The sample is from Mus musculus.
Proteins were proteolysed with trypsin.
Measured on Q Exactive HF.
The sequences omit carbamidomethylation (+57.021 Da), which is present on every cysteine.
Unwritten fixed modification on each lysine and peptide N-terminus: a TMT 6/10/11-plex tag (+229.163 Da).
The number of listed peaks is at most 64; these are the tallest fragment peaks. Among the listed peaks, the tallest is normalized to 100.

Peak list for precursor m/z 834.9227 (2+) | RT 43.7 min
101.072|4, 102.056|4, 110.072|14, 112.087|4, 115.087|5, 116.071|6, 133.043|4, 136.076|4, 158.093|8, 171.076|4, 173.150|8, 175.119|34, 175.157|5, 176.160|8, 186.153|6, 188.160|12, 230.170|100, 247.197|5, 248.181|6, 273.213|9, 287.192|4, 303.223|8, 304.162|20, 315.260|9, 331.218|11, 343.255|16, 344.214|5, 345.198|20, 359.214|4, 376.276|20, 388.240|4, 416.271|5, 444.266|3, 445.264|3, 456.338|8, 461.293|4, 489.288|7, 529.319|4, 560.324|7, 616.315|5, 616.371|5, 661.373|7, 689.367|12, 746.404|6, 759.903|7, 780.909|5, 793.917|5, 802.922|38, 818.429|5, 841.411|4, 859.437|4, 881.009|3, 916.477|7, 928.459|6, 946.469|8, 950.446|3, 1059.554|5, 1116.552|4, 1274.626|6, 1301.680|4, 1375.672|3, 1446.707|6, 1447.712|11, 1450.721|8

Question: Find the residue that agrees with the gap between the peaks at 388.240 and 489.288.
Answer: Taking the difference yields 101.048, in agreement with threonine (T), residue mass 101.048.

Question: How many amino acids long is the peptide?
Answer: 13 residues.

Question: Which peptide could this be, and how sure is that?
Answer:
1. TGTAEM(+15.99)SSILEER [confident, 99%]

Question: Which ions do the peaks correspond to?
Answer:
mz,ion
102.056,Imm-E
112.087,Imm-R-NH3
158.093,y1-NH3
175.119,y1
230.170,tag ion
303.223,a1
304.162,y2
331.218,b1
388.240,b2
461.293,a3
489.288,b3
560.324,b4
661.373,a5
689.367,b5
746.404,y6
802.922,precursor-CH4SO^2+
859.437,b7-CH4SO
916.477,y8-CH4SO
946.469,b8-CH4SO
1059.554,b9-CH4SO
1116.552,y10-CH4SO
1274.626,y12-CH4SO
1301.680,b11-CH4SO

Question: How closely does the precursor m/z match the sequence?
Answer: That is an error of +4.2 ppm, since the calculated m/z is 834.9192.

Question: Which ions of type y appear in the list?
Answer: y1, y2 and y6.

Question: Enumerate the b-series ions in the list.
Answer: b1, b2, b3, b4 and b5.